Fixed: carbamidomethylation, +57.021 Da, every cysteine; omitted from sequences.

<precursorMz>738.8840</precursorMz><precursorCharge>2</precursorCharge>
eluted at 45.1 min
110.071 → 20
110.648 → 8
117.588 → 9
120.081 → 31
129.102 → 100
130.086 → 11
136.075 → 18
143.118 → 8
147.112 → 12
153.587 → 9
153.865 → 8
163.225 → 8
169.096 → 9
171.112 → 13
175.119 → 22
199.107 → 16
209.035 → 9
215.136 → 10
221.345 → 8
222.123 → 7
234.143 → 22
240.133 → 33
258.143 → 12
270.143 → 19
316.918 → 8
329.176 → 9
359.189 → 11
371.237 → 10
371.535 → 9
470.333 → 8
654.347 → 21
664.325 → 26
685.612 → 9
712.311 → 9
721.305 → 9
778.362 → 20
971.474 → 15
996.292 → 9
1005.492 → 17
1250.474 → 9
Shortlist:
#1 EKTLNINPDAFSK: 0.99
Mods: none
Cleavages seen: 7 of 12
Species: Nitrospira moscoviensis
Observed mass: 1475.753 Da
What each peak is: 147.112 = y1, 234.143 = y2, 664.325 = y6, 778.362 = y7, 1005.492 = y9, 258.143 = b2, 359.189 = b3, 129.102 = y1-18, 130.086 = y1-17, 240.133 = b2-18, 120.081 = F immonium

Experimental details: The sample was obtained from Nitrospira moscoviensis. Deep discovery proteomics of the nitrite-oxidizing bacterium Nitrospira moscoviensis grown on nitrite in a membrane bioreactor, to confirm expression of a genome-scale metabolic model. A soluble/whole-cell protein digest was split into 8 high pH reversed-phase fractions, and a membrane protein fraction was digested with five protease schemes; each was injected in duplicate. Experimental condition: run type: fraction series; strain: M-1; genome: NZ_CP011801.1; material: cells; medium: NOB mineral salts medium with nitrite; setting: membrane bioreactor, steady state; extract: soluble protein fraction, high pH reversed-phase fractionated; fraction: high pH fraction 4. Proteins were subjected to digestion with trypsin. Measured on Q Exactive.